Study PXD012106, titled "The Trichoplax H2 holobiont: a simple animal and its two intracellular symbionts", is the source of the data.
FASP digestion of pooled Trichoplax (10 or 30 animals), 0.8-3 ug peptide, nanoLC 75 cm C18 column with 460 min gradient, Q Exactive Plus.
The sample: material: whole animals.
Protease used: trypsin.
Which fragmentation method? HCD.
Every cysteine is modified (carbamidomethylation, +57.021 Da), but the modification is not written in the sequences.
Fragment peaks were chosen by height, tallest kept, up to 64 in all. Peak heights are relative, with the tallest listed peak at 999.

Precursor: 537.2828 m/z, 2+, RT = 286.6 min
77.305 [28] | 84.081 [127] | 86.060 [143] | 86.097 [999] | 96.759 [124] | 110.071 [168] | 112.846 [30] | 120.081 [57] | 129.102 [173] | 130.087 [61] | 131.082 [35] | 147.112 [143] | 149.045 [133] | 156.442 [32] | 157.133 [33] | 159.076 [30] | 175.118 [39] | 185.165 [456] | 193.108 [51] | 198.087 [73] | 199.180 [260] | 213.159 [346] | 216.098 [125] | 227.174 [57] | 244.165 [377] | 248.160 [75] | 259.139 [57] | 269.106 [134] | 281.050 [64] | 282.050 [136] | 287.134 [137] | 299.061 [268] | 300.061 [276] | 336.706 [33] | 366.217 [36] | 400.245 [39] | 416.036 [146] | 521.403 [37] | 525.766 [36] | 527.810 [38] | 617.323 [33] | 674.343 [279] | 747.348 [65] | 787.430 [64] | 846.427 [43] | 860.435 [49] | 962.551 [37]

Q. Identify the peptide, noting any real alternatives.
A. ASGAIGEELAR (prob. 99%)

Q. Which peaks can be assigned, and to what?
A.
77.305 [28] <?> | 84.081 [127] <?> | 86.060 [143] <?> | 86.097 [999] <imm(L/I)> | 96.759 [124] <?> | 110.071 [168] <?> | 112.846 [30] <?> | 120.081 [57] <?> | 129.102 [173] <?> | 130.087 [61] <?> | 131.082 [35] <a2> | 147.112 [143] <?> | 149.045 [133] <?> | 156.442 [32] <?> | 157.133 [33] <?> | 159.076 [30] <b2> | 175.118 [39] <y1> | 185.165 [456] <?> | 193.108 [51] <?> | 198.087 [73] <b3-H2O> | 199.180 [260] <?> | 213.159 [346] <?> | 216.098 [125] <b3> | 227.174 [57] <?> | 244.165 [377] <?> | 248.160 [75] <?> | 259.139 [57] <a4> | 269.106 [134] <?> | 281.050 [64] <?> | 282.050 [136] <?> | 287.134 [137] <b4> | 299.061 [268] <?> | 300.061 [276] <?> | 336.706 [33] <?> | 366.217 [36] <?> | 400.245 [39] <?> | 416.036 [146] <?> | 521.403 [37] <?> | 525.766 [36] <?> | 527.810 [38] <?> | 617.323 [33] <y5> | 674.343 [279] <y6> | 747.348 [65] <?> | 787.430 [64] <y7> | 846.427 [43] <?> | 860.435 [49] <?> | 962.551 [37] <?>